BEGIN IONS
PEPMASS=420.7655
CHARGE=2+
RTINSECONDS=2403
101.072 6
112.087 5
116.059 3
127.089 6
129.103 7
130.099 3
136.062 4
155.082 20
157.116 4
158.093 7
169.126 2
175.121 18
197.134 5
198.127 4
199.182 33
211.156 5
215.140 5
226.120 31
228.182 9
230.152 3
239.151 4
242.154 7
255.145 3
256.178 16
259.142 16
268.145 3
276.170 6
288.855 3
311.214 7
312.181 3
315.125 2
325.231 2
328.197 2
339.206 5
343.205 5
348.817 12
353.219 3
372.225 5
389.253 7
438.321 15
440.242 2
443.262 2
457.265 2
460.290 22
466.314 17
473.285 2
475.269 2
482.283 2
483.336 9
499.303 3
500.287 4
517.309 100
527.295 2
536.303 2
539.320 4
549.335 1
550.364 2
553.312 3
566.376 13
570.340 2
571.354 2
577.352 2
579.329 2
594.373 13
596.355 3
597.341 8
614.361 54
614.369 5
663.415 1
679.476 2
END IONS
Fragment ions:
175.12	y1 +R
276.17	y2 +T
389.25	y3 +L
460.29	y4 +A
517.31	y5 +G
614.36	y6 +P
158.09	y1-NH3
259.14	y2-NH3
372.23	y3-NH3
443.26	y4-NH3
499.30	y5-H2O
500.29	y5-NH3
596.36	y6-H2O
597.34	y6-NH3
199.18	a2
127.09	PG-CO internal
155.08	PG internal
215.14	LT internal
226.12	PGA internal
339.21	LPGA internal
112.09	R-NH3 immonium
Best candidate: LLPGALTR - 0.90
PTMs: none
Calculated monoisotopic mass: 839.5229 Da
Mass error: -7.7 ppm
Bonds covered: 6 of 7
Protein: Phosphoribosylformylglycinamidine synthase subunit PurQ (purQ, Q8NMI4)
Residues: 98-105
Protein's organism: Corynebacterium glutamicum
Measured neutral mass: 839.516 Da
Residues whose order the peaks leave open: none

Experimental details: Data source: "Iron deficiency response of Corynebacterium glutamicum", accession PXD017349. The sample comes from Corynebacterium glutamicum ATCC 13032. Sample details: strain: ATCC 13032; genotype: wild type; material: cells; medium: glucose minimal medium; time: late exponential phase; treatment: regular iron; dose: 36 µM iron. Digestion enzyme: trypsin. Acquired on TripleTOF 6600.